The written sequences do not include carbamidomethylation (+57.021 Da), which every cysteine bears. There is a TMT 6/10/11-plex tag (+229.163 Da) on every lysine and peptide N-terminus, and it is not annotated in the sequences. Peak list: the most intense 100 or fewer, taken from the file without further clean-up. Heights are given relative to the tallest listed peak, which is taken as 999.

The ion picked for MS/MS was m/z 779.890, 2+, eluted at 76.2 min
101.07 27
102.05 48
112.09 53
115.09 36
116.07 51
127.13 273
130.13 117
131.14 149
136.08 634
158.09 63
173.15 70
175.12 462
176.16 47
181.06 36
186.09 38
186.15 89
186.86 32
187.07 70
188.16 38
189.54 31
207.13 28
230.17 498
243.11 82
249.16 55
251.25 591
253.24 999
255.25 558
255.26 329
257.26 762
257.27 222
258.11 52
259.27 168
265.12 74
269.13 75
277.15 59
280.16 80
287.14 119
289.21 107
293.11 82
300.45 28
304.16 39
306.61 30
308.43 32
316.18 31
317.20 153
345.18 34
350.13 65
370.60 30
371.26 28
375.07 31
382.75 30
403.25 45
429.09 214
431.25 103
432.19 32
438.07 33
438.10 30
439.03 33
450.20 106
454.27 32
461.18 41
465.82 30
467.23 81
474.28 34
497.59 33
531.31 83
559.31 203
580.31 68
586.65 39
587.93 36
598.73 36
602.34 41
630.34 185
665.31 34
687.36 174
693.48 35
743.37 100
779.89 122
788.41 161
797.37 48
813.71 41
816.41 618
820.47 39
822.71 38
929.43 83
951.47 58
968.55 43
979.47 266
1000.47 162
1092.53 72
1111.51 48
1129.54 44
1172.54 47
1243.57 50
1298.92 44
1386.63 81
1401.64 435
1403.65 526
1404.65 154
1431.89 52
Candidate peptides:
#1 SNQAGEYIYER (99%)
Molecular formula: C65[13C]4H104N17[15N]O23; Calculated monoisotopic mass: 1557.7626 Da; Explained intensity: 43%; Bond coverage: 10 of 10; Measured neutral mass: 1557.765 Da; Cleavage: one end was not made by the enzyme
Fragment annotation: 101.07 -> imm Q; 102.05 -> imm E; 112.09 -> imm R-NH3; 127.13 -> reporter ion; 130.13 -> reporter ion; 131.14 -> reporter ion; 136.08 -> imm Y; 158.09 -> y1-NH3; 175.12 -> y1; 230.17 -> tag ion; 258.11 -> internal AGE; 287.14 -> y2-NH3; 289.21 -> a1; 304.16 -> y2; 317.20 -> b1; 350.13 -> internal GEY; 403.25 -> a2; 431.25 -> b2; 450.20 -> y3-NH3; 467.23 -> y3; 531.31 -> a3; 559.31 -> b3; 580.31 -> y4; 602.34 -> a4; 630.34 -> b4; 687.36 -> b5; 743.37 -> y5; 779.89 -> p^2; 788.41 -> a6; 816.41 -> b6; 929.43 -> y7; 951.47 -> a7; 979.47 -> b7; 1000.47 -> y8; 1111.51 -> y9-NH3

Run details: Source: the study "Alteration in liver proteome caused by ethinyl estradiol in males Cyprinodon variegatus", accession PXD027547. Sample origin: Cyprinodon variegatus. The sample: run type: fraction series; material: liver; sex: male; TMT mix: 5 ethinyl estradiol 100 ng/L pools and 5 solvent control (DMSO) pools; time: 7 days exposure. Proteins were proteolysed with trypsin. MS used: LTQ Orbitrap Elite.